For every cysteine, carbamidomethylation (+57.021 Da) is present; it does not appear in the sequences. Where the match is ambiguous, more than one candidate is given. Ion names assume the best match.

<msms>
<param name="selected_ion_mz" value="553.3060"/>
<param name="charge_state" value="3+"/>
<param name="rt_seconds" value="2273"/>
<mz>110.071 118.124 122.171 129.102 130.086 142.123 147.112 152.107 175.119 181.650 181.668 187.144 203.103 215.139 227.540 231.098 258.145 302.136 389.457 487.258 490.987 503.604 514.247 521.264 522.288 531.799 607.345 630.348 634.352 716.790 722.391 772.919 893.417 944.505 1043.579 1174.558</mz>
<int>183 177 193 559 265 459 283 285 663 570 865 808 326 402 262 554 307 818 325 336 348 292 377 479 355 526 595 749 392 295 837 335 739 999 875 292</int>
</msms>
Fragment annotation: y1 +K (147.112); y5 (630.348); y8 +ADK (944.505); y9 +V (1043.579); y9++ (522.288); y11++ +AV (607.345); y13++ +TE (722.391); y14++ +T (772.919); b2 +LT (215.139); y1-H2O (129.102); y1-NH3 (130.086); y2-H2O (258.145); a2 (187.144); int TEA (302.136)
Plausible peptides:
#1 LTTEAVVADKPEKEK (near certain, 99%)
Error: +1.7 ppm; Intensity explained: 48%; Backbone bonds with an ion: 7 of 14; Protein: Chaperonin GroEL 2 (groEL2, P9WPE7); Protein's organism: Mycobacterium tuberculosis; Precursor neutral mass: 1656.896 Da; Specificity: one end was not made by the enzyme; Residues the ladder does not order: T3-E4, A5-V6, A8-K10, P11-E14

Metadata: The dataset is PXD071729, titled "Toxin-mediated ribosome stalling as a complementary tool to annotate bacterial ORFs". The sample was taken from Mycobacterium tuberculosis H37Rv. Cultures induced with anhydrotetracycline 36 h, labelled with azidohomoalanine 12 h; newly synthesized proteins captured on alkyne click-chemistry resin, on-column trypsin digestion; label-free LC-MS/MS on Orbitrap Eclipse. Proteolysis: trypsin. Instrument used: Orbitrap Eclipse.